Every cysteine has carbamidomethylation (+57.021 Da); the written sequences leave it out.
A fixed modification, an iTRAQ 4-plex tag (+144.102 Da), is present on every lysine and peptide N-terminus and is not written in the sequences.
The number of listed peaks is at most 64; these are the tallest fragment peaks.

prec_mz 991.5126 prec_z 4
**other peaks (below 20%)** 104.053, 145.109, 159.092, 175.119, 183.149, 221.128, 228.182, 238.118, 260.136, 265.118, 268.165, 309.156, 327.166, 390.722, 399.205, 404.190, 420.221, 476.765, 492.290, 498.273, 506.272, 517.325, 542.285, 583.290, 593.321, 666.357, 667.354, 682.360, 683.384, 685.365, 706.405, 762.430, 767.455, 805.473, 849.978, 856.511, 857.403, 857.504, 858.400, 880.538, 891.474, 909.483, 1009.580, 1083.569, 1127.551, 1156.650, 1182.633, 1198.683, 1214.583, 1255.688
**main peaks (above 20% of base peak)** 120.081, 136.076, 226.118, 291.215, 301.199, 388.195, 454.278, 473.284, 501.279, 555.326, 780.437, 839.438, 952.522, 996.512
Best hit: DQIPSPGLMVFPKPQTALEYTFSMSEPQTYK 99%
Chemical formula: C173[13C]9H280N39[15N]3O52S2; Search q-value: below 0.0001; Protein match: Sodium/potassium-transporting ATPase subunit beta-3 (Atp1b3, P97370); Precursor neutral mass: 3962.021 Da
Peak identities: 291.22: y1 +K, 454.28: y2 +Y, 555.33: y3 +T, 683.38: y4 +Q, 780.44: y5 +P, 390.72: y5^2, 909.48: y6 +E, 996.51: y7 +S, 1127.55: y8 +M, 1214.58: y9 +S, 260.14: b1 +D, 388.20: b2 +Q, 501.28: b3 +I, 685.37: b5 +PS, 839.44: b7 +PG, 952.52: b8 +L, 1083.57: b9 +M, 1182.63: b10 +V, 849.98: b13^2 +FPK, 666.36: y4-NH3, 762.43: y5-H2O, 891.47: y6-H2O, 667.35: b5-H2O, 473.28: a3, 226.12: internal-PQ, 265.12: internal-YT, 268.17: internal-PGL, 309.16: internal-PQT-H2O, 327.17: internal-PQT, 399.21: internal-PGLM, 498.27: internal-PGLMV, 517.33: internal-FPK, 583.29: internal-PSPGLM, 767.46: internal-PKPQTA, 104.05: imm. M, 120.08: imm. F, 136.08: imm. Y, 145.11: whole tag

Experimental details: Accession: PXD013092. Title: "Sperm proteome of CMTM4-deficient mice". The sample was obtained from Mus musculus. Experimental condition: material: sperm; itraq mix: Cmtm4 knockout and wild type. Enzyme: trypsin. Instrument of acquisition: Q Exactive.